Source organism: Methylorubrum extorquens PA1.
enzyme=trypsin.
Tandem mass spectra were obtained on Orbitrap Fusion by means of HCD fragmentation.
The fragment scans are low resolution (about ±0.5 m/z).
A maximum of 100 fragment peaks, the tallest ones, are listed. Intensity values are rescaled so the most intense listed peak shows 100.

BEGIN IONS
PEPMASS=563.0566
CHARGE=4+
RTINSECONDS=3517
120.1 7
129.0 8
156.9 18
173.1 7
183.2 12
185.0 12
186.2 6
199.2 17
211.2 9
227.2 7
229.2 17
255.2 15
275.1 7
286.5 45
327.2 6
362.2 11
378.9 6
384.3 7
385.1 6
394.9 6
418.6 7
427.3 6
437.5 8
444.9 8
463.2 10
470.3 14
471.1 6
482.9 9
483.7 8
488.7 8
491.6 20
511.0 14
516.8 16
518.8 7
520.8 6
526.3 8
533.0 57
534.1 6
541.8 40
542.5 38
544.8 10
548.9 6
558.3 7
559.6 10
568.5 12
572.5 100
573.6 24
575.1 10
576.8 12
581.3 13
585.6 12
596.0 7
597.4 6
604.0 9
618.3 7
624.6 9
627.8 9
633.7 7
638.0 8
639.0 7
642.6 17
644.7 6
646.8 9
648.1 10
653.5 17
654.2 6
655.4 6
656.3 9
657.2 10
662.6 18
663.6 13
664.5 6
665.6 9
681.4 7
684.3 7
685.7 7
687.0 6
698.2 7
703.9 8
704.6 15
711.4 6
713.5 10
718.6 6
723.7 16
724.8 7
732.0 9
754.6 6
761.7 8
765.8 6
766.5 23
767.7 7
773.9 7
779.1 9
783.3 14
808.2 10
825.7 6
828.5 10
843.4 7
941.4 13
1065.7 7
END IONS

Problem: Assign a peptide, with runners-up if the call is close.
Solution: MDRIHITGGTPLNGTIPISGAK
Confidence: 0.99
Not ruled out: -

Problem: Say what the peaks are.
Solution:
* 229.2 = b2-18
* 362.2 = y4
* 491.6 = b9^2
* 533.0 = b10-18^2
* 541.8 = b10^2
* 572.5 = y6
* 573.6 = y6 M+1
* 646.8 = b12^2
* 653.5 = b5
* 685.7 = y7
* 703.9 = b13^2
* 766.5 = b6
* 767.7 = b6 M+1
* 783.3 = b15^2